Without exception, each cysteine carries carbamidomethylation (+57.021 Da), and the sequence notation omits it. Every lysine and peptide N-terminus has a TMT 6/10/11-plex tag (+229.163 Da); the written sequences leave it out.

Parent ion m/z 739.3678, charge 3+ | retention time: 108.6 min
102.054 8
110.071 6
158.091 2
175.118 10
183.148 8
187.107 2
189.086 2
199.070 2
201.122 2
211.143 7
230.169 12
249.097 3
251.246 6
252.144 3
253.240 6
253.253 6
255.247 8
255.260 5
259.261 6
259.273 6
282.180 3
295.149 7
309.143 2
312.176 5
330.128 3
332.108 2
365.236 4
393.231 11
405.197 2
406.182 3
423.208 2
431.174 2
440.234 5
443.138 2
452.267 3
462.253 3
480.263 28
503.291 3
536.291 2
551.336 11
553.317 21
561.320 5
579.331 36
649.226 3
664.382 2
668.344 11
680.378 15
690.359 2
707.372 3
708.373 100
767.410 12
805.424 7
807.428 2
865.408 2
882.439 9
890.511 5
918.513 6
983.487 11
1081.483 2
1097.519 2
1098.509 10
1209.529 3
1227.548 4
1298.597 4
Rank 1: YSVEPLAEN(+0.98)TDVDIQHR
Estimated probability: 99%
Close rivals: n/a
Elemental formula: C93[13C]4H151N24[15N]O34 | Calculated monoisotopic mass: 2215.0960 Da | Bond coverage: 16 of 16 | Protein's organism: Mytilus galloprovincialis
Identified fragments:
Imm-E: 102.054
Imm-H: 110.071
y1-NH3: 158.091
y1: 175.118
internal-PL-CO: 183.148
internal-SV: 187.107
internal-PL: 211.143
intact tag: 230.169
internal-PLA: 282.180
y2-NH3: 295.149
y2: 312.176
internal-DVD: 330.128
internal-N(+0.98)TD: 332.108
a1: 365.236
b1: 393.231
y3-NH3: 423.208
internal-N(+0.98)TDV: 431.174
y3: 440.234
a2: 452.267
b2-H2O: 462.253
b2: 480.263
y4-NH3: 536.291
a3: 551.336
y4: 553.317
b3-H2O: 561.320
b3: 579.331
y5: 668.344
a4: 680.378
b4-H2O: 690.359
b4: 708.373
y6: 767.410
b5: 805.424
y7-NH3: 865.408
y7: 882.439
a6: 890.511
b6: 918.513
y8: 983.487
y9-NH3: 1081.483
y9: 1098.509
y10: 1227.548
y11: 1298.597

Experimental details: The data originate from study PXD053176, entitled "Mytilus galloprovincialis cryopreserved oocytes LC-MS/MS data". Sample: Mytilus galloprovincialis. The protease here was trypsin. Measured on LTQ Orbitrap Elite.